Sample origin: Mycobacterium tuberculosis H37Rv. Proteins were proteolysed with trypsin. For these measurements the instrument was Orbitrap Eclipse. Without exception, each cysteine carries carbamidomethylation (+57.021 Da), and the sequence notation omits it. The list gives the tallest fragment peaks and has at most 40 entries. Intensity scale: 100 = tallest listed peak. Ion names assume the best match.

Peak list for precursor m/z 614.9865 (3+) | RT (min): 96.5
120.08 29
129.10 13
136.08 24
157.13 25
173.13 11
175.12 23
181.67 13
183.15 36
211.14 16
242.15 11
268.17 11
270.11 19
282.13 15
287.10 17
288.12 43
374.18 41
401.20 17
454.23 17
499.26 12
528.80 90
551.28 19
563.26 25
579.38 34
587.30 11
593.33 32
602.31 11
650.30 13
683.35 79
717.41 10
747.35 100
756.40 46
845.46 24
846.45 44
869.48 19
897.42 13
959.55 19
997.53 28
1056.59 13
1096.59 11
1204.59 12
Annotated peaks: 747.35 = y7 | 683.35 = y7-CH4SO | 756.40 = b7 | 374.18 = y7++ | 593.33 = b6 | 997.53 = b9 | 563.26 = y5 | 136.08 = imm. Y | 175.12 = y1 | 869.48 = b8 | 282.13 = y5++ | 650.30 = y6 | 499.26 = y5-CH4SO | 268.17 = b3
Plausible peptides: {"PGLPVEYLQVPSPSM[+15.9949]GR": "98%"}
Formula: C82H131N21O25S | Calculated monoisotopic mass: 1841.9346 Da | Precursor mass error: +1.7 ppm | Backbone bonds with an ion: 9 of 16 | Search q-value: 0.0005 | Measured neutral mass: 1841.938 Da